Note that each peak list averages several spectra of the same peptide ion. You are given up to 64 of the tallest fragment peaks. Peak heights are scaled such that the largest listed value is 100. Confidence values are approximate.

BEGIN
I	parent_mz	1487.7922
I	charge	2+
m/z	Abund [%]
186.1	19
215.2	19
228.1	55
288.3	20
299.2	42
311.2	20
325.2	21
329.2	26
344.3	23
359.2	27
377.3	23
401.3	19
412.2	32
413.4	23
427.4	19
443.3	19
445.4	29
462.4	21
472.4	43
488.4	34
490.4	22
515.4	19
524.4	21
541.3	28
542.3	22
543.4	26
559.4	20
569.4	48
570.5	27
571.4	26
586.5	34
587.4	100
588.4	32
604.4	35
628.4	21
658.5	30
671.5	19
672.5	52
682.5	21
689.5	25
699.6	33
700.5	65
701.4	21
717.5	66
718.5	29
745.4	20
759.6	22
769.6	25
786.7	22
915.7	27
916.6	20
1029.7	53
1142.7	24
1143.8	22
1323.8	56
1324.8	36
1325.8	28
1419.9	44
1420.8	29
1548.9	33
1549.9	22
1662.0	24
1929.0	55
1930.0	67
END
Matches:
#1 AGFTLNIIDTPGLIEGGYINEQAVDIIK - 99%
Bond coverage: 14 of 27
Residues the ladder does not order: A1-T4, I8-T10, P11-L13, G16-Y18, A23-V24, D25-K28
Ions assigned: 359.2 -> b4-H2O | 377.3 -> b4 | 462.4 -> a5 | 472.4 -> b5-H2O | 488.4 -> y4 | 490.4 -> b5 | 586.5 -> b6-H2O | 587.4 -> y5 or b6-NH3 | 604.4 -> b6 | 658.5 -> y6 | 689.5 -> a7 | 700.5 -> b7-NH3 | 701.4 -> b7-NH3 isotope | 717.5 -> b7 | 718.5 -> b7 isotope | 786.7 -> y7 | 915.7 -> y8 | 916.6 -> y8 isotope | 1029.7 -> y9 | 1142.7 -> y10 | 1419.9 -> y13 | 1420.8 -> y13 isotope | 1548.9 -> y14 | 1549.9 -> y14 isotope | 1662.0 -> y15 | 1929.0 -> y18 | 1930.0 -> y18 isotope

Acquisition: The sample is from Zea mays. Ion dissociation was performed by HCD. Fragments were measured at unit resolution, so match them within 0.5 m/z.